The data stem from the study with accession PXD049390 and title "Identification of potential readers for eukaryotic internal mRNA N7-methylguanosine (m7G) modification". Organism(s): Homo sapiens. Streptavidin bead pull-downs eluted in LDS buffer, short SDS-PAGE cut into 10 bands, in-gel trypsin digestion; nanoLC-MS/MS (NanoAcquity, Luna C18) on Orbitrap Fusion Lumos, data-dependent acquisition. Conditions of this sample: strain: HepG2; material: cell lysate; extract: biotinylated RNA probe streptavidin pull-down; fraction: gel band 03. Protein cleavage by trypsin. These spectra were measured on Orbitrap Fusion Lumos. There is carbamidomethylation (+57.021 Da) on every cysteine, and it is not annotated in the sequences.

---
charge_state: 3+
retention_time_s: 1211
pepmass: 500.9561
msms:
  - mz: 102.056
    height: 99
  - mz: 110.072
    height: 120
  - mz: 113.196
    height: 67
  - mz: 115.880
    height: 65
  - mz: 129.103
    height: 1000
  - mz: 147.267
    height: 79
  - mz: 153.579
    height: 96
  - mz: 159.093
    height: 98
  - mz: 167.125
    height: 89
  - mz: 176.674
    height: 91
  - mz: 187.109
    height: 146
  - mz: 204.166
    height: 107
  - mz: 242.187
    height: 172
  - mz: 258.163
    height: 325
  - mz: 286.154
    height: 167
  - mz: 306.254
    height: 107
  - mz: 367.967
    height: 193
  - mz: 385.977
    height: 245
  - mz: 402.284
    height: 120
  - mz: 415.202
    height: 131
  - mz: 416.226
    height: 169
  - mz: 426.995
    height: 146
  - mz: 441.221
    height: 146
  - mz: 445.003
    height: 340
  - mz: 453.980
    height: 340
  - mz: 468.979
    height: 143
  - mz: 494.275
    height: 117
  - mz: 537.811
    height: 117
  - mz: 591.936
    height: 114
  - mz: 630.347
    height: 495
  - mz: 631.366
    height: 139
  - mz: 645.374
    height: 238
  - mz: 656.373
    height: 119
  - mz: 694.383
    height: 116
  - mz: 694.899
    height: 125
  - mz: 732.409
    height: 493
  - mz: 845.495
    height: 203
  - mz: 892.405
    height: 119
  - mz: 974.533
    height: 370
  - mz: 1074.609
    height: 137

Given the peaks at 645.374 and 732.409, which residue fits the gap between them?
Subtraction gives 87.035, which matches the residue mass of serine (S) (87.032).

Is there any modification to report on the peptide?
No, none to report.

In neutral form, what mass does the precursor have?
From (m/z − 1.00728) × 3 we get 1499.846 Da.

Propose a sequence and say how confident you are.
LKWVEISNEVRK (confident)

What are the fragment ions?
102.06 Imm-E, 129.10 y1-H2O, 159.09 Imm-W, 242.19 b2, 402.28 y3, 415.20 WVE internal, 630.35 y10(2+), 645.37 y5, 656.37 b5, 694.38 y11(2+), 732.41 y6, 845.50 y7, 974.53 y8

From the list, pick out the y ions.
y3, y5, y6, y7, y8, y10 and y11.

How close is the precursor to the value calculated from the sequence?
The theoretical value, m/z 500.9559, yields a relative error of +0.3 ppm.

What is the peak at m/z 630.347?
The ion observed at m/z 630.347 is y10(2+). It represents the last 10 residues (WVEISNEVRK), charge 2+.

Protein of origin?
Nucleolar transcription factor 1 (UBTF, P17480), residues 70 to 81.